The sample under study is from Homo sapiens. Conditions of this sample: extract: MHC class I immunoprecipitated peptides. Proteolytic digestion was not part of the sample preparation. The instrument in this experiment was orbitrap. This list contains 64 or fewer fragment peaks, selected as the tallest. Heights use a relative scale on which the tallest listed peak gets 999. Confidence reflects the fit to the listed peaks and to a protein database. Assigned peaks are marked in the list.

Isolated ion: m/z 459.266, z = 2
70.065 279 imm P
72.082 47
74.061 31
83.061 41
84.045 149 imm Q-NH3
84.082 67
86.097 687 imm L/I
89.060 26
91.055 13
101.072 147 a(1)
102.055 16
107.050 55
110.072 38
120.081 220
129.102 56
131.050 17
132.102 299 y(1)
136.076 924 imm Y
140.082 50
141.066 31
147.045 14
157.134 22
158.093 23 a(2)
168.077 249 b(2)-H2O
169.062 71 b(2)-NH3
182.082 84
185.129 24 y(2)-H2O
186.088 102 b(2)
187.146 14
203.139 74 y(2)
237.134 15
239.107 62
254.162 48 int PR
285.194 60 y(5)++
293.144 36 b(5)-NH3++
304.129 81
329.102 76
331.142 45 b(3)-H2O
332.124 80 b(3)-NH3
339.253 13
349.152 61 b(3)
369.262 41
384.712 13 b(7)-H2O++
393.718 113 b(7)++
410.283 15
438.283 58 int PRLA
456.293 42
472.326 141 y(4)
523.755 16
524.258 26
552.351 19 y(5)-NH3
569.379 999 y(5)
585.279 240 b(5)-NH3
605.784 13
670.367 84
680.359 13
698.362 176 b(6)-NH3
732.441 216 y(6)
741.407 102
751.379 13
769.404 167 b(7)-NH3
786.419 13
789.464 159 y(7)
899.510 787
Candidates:
  QGYPRLAL (almost certain, 99%)
Modified residues: none
Share of listed intensity explained: 71%
Backbone bonds with an ion: 6 of 7
Organism: Homo sapiens
Observed mass: 916.517 Da